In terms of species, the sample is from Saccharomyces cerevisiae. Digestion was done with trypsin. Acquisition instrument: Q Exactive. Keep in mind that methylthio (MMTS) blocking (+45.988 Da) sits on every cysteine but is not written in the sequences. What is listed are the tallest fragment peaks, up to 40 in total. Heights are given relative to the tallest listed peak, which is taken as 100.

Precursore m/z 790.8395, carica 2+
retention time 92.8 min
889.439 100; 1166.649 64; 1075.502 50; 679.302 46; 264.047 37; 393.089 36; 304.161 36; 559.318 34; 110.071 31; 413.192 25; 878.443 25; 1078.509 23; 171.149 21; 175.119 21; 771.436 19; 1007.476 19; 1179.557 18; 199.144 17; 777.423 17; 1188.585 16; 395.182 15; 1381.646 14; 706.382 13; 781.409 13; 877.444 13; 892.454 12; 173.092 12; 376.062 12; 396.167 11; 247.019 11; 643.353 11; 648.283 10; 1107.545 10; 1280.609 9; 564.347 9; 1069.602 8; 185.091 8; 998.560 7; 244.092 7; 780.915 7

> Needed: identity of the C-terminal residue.
R = arginine.

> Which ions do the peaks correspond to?
175.119 = y1 | 304.161 = y2 | 679.302 = y5 | 889.439 = y7 | 1075.502 = y9 | 1188.585 = y10 | 264.047 = b2 | 393.089 = b3 | 247.019 = b2-NH3 | 376.062 = b3-NH3 | 244.092 = internal NE

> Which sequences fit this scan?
{"CNELGEPIPYDER": "99%"}